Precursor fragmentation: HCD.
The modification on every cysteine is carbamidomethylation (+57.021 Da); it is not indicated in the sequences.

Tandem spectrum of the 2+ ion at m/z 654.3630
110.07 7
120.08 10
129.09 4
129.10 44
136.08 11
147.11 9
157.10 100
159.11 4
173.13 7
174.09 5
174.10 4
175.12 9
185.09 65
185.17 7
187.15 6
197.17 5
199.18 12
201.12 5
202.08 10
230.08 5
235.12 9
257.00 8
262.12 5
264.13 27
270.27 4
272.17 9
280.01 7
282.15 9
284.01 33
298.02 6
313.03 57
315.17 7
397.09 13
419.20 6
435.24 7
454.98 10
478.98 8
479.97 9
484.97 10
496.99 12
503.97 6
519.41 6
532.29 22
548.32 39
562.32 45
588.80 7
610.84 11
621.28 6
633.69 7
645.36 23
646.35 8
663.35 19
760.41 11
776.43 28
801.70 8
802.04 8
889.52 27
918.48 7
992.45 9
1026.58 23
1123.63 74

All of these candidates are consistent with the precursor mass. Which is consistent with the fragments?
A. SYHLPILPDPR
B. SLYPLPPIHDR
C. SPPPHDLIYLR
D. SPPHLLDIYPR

Candidate D, SPPHLLDIYPR. Matched b and y ions per candidate: 3 for A, 3 for B, 7 for C and 17 for D.

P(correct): 99%
Labelled peaks:
110.07: immonium H
136.08: immonium Y
157.10: a2
175.12: y1
185.09: b2
235.12: int. PH
264.13: b3-H2O
272.17: y2
282.15: b3
419.20: b4
435.24: y3
532.29: b5
548.32: y4
562.32: y9^2
610.84: y10^2
645.36: b6
663.35: y5
760.41: b7
776.43: y6
889.52: y7
1026.58: y8
1123.63: y9